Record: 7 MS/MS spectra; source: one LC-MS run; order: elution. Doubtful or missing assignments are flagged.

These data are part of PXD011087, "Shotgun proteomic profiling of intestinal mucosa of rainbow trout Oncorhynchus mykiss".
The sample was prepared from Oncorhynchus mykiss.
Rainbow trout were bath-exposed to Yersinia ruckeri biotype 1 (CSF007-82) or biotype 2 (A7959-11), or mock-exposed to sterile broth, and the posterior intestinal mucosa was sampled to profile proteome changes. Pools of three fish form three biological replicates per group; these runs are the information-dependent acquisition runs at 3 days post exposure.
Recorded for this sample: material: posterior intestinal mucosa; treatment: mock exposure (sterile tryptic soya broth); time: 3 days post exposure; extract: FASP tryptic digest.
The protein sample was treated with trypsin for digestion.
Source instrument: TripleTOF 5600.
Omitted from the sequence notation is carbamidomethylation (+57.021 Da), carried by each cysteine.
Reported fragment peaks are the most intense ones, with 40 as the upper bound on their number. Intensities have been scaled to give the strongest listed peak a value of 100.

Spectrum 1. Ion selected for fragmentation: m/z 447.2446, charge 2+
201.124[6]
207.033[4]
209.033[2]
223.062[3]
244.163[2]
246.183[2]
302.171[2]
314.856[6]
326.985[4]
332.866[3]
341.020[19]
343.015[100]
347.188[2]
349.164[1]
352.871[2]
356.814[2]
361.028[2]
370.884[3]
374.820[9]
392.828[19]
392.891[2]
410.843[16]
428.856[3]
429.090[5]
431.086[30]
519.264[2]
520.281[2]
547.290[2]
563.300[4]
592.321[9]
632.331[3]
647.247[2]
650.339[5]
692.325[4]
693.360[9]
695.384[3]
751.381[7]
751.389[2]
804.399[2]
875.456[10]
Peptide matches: no reliable match
Observed mass: 892.475 Da

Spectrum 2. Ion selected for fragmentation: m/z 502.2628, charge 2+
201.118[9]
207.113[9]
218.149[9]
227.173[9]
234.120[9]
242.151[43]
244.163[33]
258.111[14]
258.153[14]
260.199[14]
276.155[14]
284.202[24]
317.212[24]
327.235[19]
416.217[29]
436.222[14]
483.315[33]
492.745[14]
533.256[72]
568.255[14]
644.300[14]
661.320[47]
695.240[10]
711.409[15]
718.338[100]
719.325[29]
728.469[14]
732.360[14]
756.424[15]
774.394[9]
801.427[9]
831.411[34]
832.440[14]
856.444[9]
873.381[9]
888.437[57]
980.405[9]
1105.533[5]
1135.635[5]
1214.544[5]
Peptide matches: unassigned
Observed mass: 1002.511 Da

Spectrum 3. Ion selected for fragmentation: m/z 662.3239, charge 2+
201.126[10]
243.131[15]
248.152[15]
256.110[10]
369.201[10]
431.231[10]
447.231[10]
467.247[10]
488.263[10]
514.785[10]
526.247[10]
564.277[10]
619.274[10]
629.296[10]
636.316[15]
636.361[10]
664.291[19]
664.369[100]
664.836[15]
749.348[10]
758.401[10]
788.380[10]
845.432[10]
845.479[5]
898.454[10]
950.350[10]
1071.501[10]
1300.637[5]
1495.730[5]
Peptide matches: unidentified
Observed mass: 1322.633 Da

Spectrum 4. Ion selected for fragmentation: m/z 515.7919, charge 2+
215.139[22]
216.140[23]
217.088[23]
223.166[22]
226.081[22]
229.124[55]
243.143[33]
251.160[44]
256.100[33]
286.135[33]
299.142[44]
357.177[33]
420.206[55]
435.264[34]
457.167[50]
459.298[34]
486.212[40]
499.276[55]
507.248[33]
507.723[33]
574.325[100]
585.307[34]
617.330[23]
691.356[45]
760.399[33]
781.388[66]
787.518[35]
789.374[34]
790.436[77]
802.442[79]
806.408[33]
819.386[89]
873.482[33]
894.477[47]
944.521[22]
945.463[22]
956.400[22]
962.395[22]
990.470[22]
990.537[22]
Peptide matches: unknown
Observed mass: 1029.569 Da

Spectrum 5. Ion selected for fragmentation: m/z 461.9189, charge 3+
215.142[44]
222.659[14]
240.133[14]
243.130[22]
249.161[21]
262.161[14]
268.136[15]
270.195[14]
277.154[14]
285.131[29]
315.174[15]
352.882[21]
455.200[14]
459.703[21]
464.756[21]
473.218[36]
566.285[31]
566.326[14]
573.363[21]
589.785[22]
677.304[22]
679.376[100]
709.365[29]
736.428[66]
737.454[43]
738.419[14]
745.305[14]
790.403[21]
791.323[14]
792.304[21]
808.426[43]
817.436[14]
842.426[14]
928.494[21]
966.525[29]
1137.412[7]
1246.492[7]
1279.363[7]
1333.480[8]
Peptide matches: no reliable match
Observed mass: 1382.735 Da

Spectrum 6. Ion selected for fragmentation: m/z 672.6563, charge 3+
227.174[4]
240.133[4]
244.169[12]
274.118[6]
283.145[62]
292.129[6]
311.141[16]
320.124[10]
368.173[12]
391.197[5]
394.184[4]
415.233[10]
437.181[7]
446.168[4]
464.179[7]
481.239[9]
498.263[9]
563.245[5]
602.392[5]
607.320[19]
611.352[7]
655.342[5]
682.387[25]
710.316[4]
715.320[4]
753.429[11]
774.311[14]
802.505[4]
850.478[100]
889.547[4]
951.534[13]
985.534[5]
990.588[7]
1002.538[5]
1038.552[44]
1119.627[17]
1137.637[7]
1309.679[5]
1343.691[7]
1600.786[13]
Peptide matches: none found
Observed mass: 2014.947 Da

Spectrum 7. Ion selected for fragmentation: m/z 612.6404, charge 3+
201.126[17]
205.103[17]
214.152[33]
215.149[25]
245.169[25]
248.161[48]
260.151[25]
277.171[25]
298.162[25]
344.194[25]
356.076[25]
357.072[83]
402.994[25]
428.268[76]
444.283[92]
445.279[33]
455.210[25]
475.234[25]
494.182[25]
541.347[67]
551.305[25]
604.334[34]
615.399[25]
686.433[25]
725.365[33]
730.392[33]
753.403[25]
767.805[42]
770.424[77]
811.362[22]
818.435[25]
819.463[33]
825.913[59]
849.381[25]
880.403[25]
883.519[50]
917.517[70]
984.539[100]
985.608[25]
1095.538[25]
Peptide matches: {"WGSLTDCVVMKDPVTK": "90%"}
Calculated monoisotopic mass: 1834.8957 Da | Observed mass: 1834.899 Da
What each peak is:
- 444.28: y4
- 917.52: y8
- 248.16: y2
- 818.44: y7